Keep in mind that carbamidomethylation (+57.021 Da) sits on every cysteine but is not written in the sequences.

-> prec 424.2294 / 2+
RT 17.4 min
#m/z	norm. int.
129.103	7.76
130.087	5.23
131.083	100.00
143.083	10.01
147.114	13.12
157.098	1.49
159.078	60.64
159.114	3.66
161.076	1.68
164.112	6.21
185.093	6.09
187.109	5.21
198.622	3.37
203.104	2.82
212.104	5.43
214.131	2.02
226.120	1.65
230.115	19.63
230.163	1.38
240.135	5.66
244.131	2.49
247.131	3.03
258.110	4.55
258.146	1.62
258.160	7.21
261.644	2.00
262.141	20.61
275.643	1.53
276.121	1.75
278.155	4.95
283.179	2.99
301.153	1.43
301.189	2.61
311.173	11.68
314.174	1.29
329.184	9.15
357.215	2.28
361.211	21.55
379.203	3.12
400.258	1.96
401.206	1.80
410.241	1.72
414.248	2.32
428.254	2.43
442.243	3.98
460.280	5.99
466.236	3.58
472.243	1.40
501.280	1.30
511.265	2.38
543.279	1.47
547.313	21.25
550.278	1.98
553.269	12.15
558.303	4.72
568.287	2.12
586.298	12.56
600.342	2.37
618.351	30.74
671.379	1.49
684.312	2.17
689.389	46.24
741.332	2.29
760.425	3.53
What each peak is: 147.114 y1, 262.141 y2, 361.211 y3, 460.280 y4, 547.313 y5, 618.351 y6, 689.389 y7, 760.425 y8, 159.078 b2, 230.115 b3, 301.153 b4, 129.103 y1-H2O, 130.087 y1-NH3, 244.131 y2-H2O, 600.342 y6-H2O, 671.379 y7-H2O, 212.104 b3-H2O, 131.083 a2, 143.083 int(AA), 159.114 int(SV-CO), 187.109 int(SV), 240.135 int(ASV-H2O), 258.146 int(ASV), 314.174 int(VVD), 329.184 int(AASV), 357.215 int(ASVV), 401.206 int(SVVD)
Matches:
- SAAASVVDK 99%
Formula: C35H62N10O14
Matched intensity: 76%
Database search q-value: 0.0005
From protein: Perilipin-4-like isoform X1 (LOC113502218, A0A7E5WFK9)
Neutral mass: 846.444 Da

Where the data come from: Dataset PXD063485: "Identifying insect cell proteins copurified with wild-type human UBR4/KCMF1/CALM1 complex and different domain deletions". The biological source of the sample is Trichoplusia ni. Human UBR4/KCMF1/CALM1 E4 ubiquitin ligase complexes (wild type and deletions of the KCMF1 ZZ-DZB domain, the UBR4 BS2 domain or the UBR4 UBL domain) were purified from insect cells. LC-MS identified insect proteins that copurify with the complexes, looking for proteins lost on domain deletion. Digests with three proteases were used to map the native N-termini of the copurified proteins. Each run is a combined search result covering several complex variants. Sample conditions: strain: High Five cells; material: purified recombinant human UBR4/KCMF1/CALM1 complex with copurified insect proteins; extract: HisTrap affinity and size-exclusion purification. Protein digestion was performed with trypsin. These are HCD spectra acquired on Orbitrap Exploris 480.